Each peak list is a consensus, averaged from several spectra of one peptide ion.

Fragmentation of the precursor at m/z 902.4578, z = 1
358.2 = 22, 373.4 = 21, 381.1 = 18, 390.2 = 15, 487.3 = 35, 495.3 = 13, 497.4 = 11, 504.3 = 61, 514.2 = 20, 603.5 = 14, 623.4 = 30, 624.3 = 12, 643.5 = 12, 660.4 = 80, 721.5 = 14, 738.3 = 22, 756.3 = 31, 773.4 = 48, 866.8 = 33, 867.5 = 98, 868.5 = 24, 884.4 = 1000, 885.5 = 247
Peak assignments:
504.3: y4
623.4: b6-18
660.4: y6
738.3: b7-18
773.4: y7
884.4: parent-18
First choice: ELGVNQDK (prob. 0.99)
Mods: none
Theoretical neutral mass: 901.4505 Da
Backbone bonds with an ion: 3 of 7
Protein: 3-mercaptopyruvate sulfurtransferase (sseA, P31142)
Position in protein: 81-88
Residues whose order the peaks leave open: G3-V4, N5-K8

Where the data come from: Sample from Escherichia coli. Fragmentation method: CID. MS2 resolution: low (0.5 m/z tolerance).